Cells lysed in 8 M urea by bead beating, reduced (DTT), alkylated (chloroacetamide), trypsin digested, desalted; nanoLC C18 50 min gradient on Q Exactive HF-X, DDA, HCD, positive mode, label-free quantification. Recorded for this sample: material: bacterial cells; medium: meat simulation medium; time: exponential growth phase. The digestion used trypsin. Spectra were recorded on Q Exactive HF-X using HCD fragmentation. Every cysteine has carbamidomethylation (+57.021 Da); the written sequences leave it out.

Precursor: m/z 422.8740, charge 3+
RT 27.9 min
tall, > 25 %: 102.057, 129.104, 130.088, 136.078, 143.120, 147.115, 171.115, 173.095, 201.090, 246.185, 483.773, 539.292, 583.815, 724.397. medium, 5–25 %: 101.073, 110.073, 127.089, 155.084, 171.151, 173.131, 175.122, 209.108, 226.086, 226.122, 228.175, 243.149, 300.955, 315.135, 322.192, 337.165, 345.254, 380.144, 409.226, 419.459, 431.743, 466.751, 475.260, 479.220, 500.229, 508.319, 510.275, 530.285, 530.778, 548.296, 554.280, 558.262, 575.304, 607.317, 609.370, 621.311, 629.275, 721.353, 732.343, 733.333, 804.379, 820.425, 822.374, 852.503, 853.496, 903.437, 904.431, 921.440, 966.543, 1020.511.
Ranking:
#1 AHQYEQTSFR	90%
Mods: none; Chemical formula: C55H79N17O18; Calculated monoisotopic mass: 1265.5789 Da; Source protein: ATP-dependent helicase/nuclease subunit A (addA, A0A291KE63); Residues: 768-777; Species: Brochothrix thermosphacta; Precursor neutral mass: 1265.600 Da
Labelled peaks: Q immonium 101.073, E immonium 102.057, H immonium 110.073, Y immonium 136.078, y1 175.122, b2 209.108, b5++ 315.135, y2 322.192, b3 337.165, y3 409.226, b4 500.229, y4 510.275, y5-NH3 621.311, b5 629.275
Looks chimeric with: VAENKDTYVVK, 3+, precursor 422.57. Ions: y1 147.115, b2 171.115, y2 246.185, y3 345.254, y4 508.319, y5 609.370, y6 724.397, b8 921.440, y8 966.543, b9 1020.511